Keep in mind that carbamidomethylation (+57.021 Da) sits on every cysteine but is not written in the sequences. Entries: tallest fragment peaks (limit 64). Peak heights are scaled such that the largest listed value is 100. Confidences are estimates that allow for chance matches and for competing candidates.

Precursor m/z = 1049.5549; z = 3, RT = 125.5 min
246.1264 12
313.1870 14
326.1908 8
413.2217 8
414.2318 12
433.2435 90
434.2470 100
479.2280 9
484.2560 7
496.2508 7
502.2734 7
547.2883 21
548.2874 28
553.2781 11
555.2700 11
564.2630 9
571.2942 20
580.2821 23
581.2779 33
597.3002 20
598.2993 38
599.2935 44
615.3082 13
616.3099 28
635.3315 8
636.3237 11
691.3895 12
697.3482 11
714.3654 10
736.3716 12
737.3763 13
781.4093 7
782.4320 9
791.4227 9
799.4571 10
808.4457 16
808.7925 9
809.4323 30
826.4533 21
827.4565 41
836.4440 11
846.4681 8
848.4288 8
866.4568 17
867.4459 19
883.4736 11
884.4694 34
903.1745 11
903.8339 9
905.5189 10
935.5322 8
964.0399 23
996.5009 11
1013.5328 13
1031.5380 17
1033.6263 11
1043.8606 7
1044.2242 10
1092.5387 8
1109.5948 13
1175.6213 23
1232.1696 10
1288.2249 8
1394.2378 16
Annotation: y5 (691.3895), b14²⁺ (736.3716), b8-NH3 (781.4093), y7 (905.5189), y16²⁺ (935.5322), y17²⁺ (964.0399), y8 (1033.6263), precursor-NH3³⁺ (1043.8606), b10 (1092.5387), y19²⁺ (1109.5948), y22²⁺ (1288.2249), y24²⁺ (1394.2378)
Candidate: GSKSPDLLMYQGPPDTAEIIKTLPQKYR
Conf.: good, 90%
Calculated mass: 3145.6482 Da | Error: -1.7 ppm | Bond coverage: 10 of 27 | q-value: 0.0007 | Taxon: Homo sapiens | Order taken from the database: G1-S4, P5-D6, L7-M9, D15-I20, T22-L23, P24-R28

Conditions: The study's record names Homo sapiens and Mus musculus. The digest was prepared with trypsin. Acquisition was done on Q Exactive.